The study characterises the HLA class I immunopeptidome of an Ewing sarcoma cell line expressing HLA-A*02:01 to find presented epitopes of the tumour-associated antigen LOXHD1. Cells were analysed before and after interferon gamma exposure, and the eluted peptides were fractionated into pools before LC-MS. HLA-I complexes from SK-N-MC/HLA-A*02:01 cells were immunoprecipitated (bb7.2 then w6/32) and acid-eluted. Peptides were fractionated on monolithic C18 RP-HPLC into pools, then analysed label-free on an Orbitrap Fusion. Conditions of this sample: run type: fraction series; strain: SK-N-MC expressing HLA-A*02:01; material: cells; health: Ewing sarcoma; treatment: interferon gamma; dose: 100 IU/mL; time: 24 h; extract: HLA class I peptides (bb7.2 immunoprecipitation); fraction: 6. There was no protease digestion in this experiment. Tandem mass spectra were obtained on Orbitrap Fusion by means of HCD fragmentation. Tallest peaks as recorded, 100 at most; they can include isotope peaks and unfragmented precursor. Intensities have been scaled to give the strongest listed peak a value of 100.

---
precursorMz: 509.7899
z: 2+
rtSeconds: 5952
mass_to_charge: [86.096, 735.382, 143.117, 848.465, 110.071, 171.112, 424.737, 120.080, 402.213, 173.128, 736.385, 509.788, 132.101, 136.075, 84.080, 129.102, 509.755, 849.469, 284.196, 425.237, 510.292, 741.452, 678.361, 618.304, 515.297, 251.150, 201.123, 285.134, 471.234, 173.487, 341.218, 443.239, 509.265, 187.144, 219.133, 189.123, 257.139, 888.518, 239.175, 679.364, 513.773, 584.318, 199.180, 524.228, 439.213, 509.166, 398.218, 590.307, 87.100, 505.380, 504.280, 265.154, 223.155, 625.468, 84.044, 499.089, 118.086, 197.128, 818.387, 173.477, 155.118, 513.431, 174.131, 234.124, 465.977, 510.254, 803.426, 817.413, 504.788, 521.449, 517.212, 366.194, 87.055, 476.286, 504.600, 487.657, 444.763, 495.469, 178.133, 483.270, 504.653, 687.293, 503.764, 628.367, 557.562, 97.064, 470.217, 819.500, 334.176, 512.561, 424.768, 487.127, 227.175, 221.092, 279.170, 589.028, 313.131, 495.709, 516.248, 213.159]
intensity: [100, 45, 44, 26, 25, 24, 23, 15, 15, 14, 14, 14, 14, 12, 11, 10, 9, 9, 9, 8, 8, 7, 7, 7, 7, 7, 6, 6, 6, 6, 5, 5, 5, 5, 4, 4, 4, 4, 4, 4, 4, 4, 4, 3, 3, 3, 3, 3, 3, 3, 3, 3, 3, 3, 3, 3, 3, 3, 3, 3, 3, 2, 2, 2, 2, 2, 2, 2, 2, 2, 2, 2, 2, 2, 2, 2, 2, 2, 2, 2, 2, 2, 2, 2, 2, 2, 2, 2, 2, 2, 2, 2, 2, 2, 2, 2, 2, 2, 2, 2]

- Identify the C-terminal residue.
  Valine, i.e. V.

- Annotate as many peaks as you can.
  - imm(L/I), 86.096
- imm(L/I) iso1, 87.100
- imm(H), 110.071
- y1, 118.086
- imm(F), 120.080
- imm(Y), 136.075
- a2, 143.117
- b2, 171.112
- internal LL-CO, 199.180
- internal GY, 221.092
- internal LH-CO, 223.155
- internal LL, 227.175
- internal LH, 251.150
- internal HF-CO, 257.139
- y2, 265.154
- b3, 284.196
- internal HF, 285.134
- internal LGY, 334.176
- b4, 341.218
- internal LHF, 398.218
- y3, 402.213
- y7++, 424.737
- y7++ iso1, 425.237
- internal GYLH, 471.234
- a5, 476.286
- b5, 504.280
- precursor++, 509.788
- precursor++ iso1, 510.292
- y4, 515.297
- y5, 678.361
- y5 iso1, 679.364
- y6, 735.382
- y6 iso1, 736.385
- y7, 848.465
- y7 iso1, 849.469

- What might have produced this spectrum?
  GLLGYLHFV (prob. 0.99)